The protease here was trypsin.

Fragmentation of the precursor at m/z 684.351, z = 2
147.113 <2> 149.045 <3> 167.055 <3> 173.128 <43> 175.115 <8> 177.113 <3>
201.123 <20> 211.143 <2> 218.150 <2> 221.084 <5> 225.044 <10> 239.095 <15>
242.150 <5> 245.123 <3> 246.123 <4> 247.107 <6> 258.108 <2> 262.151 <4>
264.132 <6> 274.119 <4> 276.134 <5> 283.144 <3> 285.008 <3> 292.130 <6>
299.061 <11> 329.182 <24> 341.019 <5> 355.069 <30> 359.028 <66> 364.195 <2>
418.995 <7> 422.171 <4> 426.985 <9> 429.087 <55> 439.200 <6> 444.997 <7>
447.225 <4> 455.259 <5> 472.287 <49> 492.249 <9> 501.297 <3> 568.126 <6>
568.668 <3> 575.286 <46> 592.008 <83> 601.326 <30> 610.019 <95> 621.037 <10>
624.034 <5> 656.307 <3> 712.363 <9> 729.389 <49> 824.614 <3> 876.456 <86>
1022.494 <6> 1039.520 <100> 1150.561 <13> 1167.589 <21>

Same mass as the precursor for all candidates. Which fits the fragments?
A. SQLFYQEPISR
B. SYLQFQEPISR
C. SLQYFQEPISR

C
Matched b and y ions stand at 6 for A, 6 for B and 10 for C.

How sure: 99%
Annotated peaks:
mz,ion
262.151,y2
472.287,y4
601.326,y5
729.389,y6
876.456,y7
1039.520,y8
1167.589,y9
201.123,b2
329.182,b3
492.249,b4
245.123,y2-NH3
455.259,y4-NH3
712.363,y6-NH3
1022.494,y8-NH3
1150.561,y9-NH3
575.286,y9-H2O++
173.128,a2
211.143,internal PI
242.150,internal LQ
258.108,internal QE
264.132,internal QY-CO
276.134,internal FQ
292.130,internal QY
439.200,internal QYF